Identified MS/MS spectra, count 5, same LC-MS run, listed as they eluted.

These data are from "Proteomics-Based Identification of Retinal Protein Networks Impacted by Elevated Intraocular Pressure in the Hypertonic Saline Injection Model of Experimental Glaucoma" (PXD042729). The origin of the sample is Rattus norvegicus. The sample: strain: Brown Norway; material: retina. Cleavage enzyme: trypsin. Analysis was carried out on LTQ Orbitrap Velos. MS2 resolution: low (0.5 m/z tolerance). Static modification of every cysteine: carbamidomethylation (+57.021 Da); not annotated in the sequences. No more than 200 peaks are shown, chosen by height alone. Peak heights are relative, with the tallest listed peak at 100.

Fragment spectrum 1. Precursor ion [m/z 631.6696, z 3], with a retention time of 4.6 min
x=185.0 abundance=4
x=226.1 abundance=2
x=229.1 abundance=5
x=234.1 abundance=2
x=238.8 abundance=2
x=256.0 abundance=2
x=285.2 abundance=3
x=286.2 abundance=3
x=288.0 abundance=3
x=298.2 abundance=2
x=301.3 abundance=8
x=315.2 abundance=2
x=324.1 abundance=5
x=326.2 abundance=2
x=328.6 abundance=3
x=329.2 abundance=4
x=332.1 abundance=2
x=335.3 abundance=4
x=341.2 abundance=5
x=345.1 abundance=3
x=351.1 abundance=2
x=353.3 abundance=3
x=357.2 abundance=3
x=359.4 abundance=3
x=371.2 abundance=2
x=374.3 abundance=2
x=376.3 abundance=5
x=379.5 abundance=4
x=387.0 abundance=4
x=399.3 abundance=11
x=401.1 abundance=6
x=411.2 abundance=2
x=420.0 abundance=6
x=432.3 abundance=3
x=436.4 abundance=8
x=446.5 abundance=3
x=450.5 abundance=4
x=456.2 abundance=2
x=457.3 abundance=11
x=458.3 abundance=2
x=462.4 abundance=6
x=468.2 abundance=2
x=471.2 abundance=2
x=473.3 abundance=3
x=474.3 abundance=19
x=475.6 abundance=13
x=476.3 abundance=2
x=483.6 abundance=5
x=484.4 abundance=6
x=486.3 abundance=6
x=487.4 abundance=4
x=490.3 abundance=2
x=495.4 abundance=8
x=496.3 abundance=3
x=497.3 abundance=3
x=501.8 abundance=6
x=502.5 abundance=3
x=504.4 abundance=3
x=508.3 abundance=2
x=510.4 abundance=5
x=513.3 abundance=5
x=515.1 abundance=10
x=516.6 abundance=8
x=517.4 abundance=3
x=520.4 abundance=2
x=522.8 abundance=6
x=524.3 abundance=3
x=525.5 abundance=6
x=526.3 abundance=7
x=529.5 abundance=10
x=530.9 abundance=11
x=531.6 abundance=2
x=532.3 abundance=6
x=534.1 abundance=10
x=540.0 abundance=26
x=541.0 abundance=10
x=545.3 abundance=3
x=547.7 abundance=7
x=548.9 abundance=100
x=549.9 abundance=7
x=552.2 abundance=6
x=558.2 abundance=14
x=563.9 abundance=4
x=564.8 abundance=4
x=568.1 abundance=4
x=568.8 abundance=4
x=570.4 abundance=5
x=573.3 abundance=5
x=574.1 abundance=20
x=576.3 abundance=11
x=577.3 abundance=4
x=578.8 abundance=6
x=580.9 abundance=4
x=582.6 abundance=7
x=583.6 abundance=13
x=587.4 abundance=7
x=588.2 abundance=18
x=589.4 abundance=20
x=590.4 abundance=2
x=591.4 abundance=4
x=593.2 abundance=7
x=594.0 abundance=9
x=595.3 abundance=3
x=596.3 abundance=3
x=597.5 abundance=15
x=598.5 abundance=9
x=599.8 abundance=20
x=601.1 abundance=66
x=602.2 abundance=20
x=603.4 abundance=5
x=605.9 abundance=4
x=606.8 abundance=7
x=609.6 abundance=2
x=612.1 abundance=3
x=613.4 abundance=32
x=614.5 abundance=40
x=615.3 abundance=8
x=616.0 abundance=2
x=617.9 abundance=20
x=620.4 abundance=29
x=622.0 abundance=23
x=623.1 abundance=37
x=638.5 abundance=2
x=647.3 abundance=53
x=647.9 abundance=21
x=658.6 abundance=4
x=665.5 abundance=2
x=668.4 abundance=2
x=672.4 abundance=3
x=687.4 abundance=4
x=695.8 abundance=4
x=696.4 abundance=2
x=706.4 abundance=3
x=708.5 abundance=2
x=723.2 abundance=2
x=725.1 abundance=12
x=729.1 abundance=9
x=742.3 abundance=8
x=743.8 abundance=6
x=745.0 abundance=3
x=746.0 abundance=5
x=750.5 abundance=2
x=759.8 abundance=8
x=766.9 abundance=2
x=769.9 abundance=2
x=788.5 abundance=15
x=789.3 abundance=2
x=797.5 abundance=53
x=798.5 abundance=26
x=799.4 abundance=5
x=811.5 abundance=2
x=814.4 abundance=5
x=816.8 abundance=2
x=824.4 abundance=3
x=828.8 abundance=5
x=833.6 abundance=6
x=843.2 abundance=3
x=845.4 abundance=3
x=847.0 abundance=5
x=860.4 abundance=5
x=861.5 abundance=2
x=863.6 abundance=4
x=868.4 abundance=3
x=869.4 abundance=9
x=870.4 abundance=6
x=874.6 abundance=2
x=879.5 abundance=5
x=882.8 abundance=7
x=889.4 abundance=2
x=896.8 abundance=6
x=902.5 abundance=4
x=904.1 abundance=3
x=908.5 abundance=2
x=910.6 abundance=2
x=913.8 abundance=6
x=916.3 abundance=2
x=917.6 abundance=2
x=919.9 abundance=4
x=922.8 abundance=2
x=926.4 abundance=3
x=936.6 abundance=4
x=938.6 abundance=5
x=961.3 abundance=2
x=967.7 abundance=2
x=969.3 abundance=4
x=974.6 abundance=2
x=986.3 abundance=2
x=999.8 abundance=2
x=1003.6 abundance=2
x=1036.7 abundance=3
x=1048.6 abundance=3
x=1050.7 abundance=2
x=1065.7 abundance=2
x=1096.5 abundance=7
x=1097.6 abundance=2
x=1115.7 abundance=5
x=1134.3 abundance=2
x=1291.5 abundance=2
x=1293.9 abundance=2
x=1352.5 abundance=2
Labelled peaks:
548.9 b13++
601.1 y6
797.5 y8
647.3 b15++
798.5 y8 isotope
540.0 b13-H2O++
602.2 y6 isotope
597.5 b14++
576.3 y12++
399.3 y8++
1096.5 b13
926.4 y9
1097.6 b13 isotope
Possible identities:
- VKKGGGGTGPGAEPVPGASNR: 99%
Calculated mass: 1891.9864 Da
Explained intensity: 27%
Backbone bonds with an ion: 5 of 20
Neutral mass: 1891.987 Da

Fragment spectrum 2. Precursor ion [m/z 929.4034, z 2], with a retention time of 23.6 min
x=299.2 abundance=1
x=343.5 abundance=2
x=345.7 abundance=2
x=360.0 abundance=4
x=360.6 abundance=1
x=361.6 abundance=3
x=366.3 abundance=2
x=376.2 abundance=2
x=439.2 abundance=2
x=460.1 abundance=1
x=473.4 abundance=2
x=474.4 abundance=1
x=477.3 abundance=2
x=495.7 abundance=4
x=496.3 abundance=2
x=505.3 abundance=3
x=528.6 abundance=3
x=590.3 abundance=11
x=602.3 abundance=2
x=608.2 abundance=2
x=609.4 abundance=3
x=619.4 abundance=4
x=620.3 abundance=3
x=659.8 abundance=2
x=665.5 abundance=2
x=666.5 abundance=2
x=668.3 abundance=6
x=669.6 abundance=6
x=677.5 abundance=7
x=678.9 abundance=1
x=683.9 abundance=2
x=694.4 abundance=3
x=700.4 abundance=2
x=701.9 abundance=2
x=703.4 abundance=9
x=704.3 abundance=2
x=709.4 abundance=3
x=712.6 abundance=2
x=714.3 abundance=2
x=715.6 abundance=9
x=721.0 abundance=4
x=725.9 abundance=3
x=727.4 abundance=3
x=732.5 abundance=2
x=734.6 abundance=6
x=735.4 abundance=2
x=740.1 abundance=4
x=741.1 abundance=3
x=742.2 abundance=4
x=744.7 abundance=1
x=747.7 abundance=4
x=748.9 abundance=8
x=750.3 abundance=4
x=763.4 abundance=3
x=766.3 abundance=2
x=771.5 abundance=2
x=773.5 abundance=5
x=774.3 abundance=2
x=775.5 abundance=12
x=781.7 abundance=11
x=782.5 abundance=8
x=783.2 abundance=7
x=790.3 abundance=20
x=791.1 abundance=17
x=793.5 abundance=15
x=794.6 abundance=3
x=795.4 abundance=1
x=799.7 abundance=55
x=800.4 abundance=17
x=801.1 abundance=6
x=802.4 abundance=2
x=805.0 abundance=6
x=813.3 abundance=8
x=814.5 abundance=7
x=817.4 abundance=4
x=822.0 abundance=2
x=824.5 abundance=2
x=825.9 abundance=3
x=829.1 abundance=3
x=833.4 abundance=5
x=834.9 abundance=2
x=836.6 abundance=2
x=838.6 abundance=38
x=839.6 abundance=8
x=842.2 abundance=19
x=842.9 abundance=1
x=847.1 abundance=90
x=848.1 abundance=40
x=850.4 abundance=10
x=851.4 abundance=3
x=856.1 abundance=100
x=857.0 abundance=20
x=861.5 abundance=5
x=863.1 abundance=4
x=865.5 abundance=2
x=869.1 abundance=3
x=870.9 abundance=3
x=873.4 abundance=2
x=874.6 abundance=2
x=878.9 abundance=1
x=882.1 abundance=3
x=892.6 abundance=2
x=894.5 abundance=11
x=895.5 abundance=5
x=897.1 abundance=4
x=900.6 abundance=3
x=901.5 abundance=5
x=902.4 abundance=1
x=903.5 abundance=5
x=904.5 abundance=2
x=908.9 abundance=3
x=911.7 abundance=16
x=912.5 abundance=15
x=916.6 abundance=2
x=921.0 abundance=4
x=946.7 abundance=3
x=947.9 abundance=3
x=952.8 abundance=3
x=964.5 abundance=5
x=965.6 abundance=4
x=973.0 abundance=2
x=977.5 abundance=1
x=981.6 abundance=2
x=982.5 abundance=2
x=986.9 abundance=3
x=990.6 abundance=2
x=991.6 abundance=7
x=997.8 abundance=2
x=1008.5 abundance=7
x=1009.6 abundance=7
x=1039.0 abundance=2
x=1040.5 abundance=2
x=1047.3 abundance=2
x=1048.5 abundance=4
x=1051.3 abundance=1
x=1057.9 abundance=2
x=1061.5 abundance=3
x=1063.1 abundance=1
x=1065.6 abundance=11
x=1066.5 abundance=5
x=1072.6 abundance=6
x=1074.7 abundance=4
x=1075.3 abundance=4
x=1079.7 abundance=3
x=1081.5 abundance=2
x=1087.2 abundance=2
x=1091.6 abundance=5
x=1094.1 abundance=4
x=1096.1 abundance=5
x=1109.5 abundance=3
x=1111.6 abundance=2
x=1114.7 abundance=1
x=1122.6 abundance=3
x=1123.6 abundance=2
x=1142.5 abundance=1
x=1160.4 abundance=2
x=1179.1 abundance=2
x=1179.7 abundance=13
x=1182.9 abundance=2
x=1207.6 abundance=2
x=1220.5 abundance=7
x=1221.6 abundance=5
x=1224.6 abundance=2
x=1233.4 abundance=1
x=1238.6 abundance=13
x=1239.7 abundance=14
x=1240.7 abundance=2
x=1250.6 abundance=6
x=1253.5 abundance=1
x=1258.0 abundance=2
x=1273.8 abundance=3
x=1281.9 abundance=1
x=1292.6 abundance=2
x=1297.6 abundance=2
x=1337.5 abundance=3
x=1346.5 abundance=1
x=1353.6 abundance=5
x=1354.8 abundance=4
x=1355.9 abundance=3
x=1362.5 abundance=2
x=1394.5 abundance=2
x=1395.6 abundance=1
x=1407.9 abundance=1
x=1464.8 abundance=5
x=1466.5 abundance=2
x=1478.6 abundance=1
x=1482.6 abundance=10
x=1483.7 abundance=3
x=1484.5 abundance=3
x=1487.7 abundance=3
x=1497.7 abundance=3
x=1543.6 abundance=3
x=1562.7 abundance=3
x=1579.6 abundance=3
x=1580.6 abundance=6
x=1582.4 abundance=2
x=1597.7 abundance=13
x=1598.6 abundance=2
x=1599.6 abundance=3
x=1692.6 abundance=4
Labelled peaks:
856.1 b15++ or y15-H2O++
847.1 b15-H2O++
799.7 b14++ or y14-H2O++
793.5 b7
1238.6 b11
1597.7 b14
775.5 b7-H2O
1065.6 y9
894.5 b8
590.3 b5-H2O
1482.6 b13
850.4 y7
1008.5 b9
1250.6 y11
1353.6 b12
1091.6 b10-H2O
895.5 b8 isotope
1066.5 y9 isotope
964.5 y8
1109.5 b10
794.6 b7 isotope
1579.6 b14-H2O
851.4 y7 isotope
1483.7 b13 isotope
620.3 y5
505.3 y4
376.2 y3
Possible identities:
- EIHDLGQTNTEDEDIE: 99%
Calculated mass: 1856.7912 Da
Explained intensity: 36%
Backbone bonds with an ion: 9 of 15
Neutral mass: 1856.792 Da

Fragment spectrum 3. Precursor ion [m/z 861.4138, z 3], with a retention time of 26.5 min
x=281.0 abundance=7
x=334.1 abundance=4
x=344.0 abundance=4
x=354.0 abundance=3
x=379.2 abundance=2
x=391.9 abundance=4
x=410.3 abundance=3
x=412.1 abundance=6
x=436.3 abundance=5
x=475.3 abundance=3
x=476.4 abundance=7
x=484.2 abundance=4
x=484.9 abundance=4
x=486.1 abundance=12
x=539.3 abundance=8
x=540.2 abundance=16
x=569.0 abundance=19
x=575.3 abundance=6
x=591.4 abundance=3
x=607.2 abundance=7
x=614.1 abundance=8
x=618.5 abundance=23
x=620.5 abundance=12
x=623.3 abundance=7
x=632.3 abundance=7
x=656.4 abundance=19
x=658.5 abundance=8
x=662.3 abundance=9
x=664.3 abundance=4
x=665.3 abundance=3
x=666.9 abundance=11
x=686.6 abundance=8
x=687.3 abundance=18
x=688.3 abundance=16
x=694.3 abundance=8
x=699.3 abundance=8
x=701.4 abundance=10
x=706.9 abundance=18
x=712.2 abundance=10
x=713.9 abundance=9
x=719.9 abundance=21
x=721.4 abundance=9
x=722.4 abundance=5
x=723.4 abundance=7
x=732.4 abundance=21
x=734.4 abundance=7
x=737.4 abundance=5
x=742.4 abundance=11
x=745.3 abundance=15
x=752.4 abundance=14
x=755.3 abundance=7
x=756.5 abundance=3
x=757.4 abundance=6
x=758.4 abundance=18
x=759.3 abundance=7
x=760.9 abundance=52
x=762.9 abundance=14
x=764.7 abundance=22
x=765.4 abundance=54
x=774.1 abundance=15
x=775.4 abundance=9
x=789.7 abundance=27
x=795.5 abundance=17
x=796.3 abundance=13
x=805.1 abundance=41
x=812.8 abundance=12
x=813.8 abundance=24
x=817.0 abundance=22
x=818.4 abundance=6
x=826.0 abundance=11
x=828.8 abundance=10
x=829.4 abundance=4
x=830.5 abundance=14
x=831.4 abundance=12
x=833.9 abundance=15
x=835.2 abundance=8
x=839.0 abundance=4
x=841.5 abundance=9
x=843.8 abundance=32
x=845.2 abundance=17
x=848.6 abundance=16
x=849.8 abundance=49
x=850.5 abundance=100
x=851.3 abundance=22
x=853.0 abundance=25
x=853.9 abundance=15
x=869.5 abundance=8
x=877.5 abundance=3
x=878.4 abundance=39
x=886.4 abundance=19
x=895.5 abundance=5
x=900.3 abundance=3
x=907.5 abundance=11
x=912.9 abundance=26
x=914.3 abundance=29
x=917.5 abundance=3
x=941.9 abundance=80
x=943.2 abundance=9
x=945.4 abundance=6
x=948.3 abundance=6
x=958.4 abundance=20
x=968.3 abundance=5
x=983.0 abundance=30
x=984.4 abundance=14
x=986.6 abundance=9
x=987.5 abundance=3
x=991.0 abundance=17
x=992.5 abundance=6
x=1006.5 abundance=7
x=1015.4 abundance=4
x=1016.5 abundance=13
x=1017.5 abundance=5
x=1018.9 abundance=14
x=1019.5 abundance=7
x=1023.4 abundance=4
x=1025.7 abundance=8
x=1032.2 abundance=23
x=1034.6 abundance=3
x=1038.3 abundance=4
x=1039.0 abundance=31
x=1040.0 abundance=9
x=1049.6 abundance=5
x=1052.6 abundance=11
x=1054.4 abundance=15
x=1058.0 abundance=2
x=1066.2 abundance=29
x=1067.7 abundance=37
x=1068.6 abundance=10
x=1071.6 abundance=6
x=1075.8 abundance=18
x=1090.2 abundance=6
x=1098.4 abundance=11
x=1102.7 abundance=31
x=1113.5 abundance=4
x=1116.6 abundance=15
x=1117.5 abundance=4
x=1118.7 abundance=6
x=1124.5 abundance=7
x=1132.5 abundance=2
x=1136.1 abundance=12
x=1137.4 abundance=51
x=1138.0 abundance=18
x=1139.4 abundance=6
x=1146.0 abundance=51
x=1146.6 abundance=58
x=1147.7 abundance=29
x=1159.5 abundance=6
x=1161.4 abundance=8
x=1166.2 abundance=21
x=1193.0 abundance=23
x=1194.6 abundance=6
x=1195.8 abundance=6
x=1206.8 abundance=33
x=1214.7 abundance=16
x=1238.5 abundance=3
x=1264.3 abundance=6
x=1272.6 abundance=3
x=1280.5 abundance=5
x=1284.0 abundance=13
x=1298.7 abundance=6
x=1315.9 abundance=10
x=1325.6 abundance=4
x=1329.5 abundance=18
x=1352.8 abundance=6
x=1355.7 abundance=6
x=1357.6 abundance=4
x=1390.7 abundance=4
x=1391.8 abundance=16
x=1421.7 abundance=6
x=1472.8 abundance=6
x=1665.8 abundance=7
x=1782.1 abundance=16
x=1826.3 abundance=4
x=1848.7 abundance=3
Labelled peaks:
941.9 b18++
1146.0 y22++
1102.7 y21++
912.9 b17++
958.4 y9
758.4 y7
1329.5 b12
1116.6 y11
833.9 y16++
1054.4 b20++
620.5 b6
812.8 b15++
701.4 y6
775.4 b14-H2O++
1665.8 y16
476.4 y4
759.3 y7 isotope
1159.5 b10
757.4 b7
829.4 y8
1015.4 y10
1117.5 y11 isotope
917.5 b8
877.5 b16++
1272.6 b11
Possible identities:
- YQSAGLHCLELGHTGEAGPQAMVR: 90%
Calculated mass: 2581.2166 Da
Explained intensity: 16%
Backbone bonds with an ion: 15 of 23
Neutral mass: 2581.220 Da

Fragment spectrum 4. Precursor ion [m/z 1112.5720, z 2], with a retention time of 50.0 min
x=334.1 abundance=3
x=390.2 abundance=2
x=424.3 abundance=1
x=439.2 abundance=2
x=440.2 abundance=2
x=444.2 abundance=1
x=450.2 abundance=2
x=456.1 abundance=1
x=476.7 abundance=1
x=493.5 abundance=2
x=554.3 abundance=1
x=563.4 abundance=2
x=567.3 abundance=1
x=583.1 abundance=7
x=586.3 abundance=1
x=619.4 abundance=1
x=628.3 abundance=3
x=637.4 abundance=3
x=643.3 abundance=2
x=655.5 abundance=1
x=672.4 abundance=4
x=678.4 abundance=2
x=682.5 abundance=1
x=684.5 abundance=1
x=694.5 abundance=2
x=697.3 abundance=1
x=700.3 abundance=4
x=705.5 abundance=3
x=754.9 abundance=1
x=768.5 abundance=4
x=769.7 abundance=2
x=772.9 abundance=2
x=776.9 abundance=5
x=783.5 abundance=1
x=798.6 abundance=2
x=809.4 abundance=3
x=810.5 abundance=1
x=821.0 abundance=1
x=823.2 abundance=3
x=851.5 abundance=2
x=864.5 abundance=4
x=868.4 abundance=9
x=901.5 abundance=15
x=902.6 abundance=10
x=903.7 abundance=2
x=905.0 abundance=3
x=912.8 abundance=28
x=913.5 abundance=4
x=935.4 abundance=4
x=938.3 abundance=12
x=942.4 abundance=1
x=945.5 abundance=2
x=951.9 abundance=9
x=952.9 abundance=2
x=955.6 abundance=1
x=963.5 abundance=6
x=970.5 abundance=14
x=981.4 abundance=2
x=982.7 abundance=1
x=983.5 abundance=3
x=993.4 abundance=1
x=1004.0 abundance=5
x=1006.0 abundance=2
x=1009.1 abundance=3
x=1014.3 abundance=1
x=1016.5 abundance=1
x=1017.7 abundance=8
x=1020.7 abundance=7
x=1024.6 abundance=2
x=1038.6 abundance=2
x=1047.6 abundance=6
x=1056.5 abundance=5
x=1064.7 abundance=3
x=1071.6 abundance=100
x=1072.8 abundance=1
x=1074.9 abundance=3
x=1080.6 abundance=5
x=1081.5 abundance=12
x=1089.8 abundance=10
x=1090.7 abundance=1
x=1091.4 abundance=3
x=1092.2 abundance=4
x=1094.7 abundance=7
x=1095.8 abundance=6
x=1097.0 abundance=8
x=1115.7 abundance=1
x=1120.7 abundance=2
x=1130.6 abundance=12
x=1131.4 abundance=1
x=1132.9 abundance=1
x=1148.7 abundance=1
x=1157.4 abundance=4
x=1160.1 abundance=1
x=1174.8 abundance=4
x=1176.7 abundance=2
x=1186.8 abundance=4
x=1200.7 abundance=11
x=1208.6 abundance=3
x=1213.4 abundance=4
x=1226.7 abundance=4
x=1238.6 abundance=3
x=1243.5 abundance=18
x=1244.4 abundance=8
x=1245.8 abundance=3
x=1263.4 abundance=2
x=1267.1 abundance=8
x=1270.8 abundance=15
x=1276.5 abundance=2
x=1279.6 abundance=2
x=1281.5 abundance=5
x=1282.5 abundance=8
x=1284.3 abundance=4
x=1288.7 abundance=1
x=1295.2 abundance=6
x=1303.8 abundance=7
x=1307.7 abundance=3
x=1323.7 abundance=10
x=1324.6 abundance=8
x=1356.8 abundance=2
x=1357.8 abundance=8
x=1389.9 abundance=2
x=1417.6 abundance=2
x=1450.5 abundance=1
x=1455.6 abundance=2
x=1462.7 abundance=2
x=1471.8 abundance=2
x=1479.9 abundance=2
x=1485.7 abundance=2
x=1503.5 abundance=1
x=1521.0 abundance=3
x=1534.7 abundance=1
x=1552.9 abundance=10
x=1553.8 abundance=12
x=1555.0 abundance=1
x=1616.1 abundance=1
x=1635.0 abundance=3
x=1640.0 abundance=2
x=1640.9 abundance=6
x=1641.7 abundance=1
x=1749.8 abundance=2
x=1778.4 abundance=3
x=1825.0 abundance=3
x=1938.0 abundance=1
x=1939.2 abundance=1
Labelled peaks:
912.8 y17++
1243.5 y11
901.5 y8
970.5 y18++
1553.8 y14 isotope
1130.6 y10
1323.7 b12
1552.9 y14
902.6 y8 isotope
868.4 b8
1324.6 b12 isotope
1244.4 y11 isotope
1094.7 b10
1095.8 b10 isotope
963.5 b9-H2O
1226.7 y11-NH3
672.4 b6
705.5 y6
1208.6 b11
1640.0 y15
1131.4 y10 isotope
Possible identities:
- WVDPSSPVLLNDPVLCDVAK: 99%
Calculated mass: 2223.1246 Da
Explained intensity: 29%
Backbone bonds with an ion: 10 of 19
Neutral mass: 2223.129 Da

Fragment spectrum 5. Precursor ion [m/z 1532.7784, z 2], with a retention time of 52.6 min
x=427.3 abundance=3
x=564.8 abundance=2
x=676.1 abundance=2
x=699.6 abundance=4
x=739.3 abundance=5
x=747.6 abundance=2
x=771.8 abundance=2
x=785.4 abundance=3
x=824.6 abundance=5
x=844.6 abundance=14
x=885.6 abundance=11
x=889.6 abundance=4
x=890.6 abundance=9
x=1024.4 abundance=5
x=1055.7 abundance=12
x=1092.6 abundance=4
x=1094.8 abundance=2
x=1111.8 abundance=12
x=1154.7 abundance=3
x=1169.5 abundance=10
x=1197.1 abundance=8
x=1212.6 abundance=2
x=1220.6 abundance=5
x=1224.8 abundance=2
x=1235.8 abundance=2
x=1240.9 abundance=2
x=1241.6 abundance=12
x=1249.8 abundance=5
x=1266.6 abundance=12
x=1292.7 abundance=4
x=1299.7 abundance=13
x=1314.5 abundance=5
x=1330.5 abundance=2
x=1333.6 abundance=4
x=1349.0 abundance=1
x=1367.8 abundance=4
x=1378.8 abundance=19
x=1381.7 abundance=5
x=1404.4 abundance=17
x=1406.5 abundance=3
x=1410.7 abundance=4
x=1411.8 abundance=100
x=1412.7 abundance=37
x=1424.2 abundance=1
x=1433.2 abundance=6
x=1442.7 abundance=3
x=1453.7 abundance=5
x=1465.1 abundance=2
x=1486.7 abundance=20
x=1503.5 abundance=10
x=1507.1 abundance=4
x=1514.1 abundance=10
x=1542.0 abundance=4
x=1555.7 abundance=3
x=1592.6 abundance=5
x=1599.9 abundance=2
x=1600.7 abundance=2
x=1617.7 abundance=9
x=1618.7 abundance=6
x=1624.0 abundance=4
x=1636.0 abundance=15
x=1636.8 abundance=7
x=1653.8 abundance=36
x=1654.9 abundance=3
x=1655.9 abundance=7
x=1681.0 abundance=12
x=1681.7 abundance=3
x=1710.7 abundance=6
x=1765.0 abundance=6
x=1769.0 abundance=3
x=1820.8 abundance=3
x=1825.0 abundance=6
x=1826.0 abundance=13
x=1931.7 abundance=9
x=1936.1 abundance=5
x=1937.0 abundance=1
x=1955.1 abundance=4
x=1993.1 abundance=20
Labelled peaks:
1411.8 y13
1412.7 y13 isotope
1653.8 b18
1993.1 b21-NH3
1404.4 y28++
1636.0 b18-H2O
1055.7 y10
1111.8 b12
1681.0 y16
885.6 y8
1825.0 y18
1936.1 y19-H2O
824.6 b10
1367.8 b15-NH3
699.6 y6-H2O
1624.0 y15
1154.7 y11
1654.9 b18 isotope
1212.6 a13
Possible identities:
- SLGPLGGGGQTWEGSGVLPCVGIPAEQALEK: 90%
Calculated mass: 3063.5335 Da
Explained intensity: 49%
Backbone bonds with an ion: 10 of 30
Neutral mass: 3063.542 Da